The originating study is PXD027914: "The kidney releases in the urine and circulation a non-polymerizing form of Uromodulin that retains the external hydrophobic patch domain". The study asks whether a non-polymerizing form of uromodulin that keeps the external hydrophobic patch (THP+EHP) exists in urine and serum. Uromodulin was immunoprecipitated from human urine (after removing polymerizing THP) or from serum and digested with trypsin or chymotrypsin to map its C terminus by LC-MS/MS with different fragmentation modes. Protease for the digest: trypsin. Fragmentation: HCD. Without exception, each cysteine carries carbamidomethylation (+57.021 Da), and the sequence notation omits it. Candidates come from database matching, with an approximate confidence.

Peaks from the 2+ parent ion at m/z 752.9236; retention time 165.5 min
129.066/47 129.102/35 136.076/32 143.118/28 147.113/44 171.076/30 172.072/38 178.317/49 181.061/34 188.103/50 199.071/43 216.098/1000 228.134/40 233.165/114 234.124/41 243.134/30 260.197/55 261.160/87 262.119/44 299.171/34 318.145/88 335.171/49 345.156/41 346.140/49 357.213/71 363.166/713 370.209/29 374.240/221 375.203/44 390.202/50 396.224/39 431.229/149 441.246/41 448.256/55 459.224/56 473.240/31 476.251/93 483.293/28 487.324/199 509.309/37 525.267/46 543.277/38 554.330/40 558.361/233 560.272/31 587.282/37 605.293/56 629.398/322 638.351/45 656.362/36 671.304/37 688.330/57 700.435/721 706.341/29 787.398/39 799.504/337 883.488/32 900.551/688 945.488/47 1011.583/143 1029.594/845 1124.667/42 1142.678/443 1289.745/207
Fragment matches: [(147.113, "y(1)+"), (260.197, "y(2)+"), (374.240, "y(3)+"), (487.324, "y(4)+"), (558.361, "y(5)+"), (629.398, "y(6)+"), (700.435, "y(7)+"), (799.504, "y(8)+"), (900.551, "y(9)+"), (1029.594, "y(10)+"), (1142.678, "y(11)+"), (1289.745, "y(12)+"), (216.098, "b(2)+"), (363.166, "b(3)+"), (476.251, "b(4)+"), (605.293, "b(5)+"), (706.341, "b(6)+"), (129.102, "y(1)-H2O+"), (357.213, "y(3)-NH3+"), (1011.583, "y(10)-H2O+"), (1124.667, "y(11)-H2O+"), (199.071, "b(2)-NH3+"), (345.156, "b(3)-H2O+"), (346.140, "b(3)-NH3+"), (459.224, "b(4)-NH3+"), (587.282, "b(5)-H2O+"), (688.330, "b(6)-H2O+"), (787.398, "b(7)-H2O+"), (188.103, "a(2)+"), (335.171, "a(3)+"), (448.256, "a(4)+"), (228.134, "int. LN"), (233.165, "int. FL-CO"), (234.124, "int. NF-CO"), (243.134, "int. LE"), (261.160, "int. FL"), (262.119, "int. NF"), (299.171, "int. ALN"), (370.209, "int. AALN"), (375.203, "int. NFL"), (390.202, "int. FLE")]
Likeliest peptide: TNFLETVAAALNLK - 99%
Theoretical neutral mass: 1503.8297 Da | Explained intensity: 88% | Cleavages seen: 12 of 13 | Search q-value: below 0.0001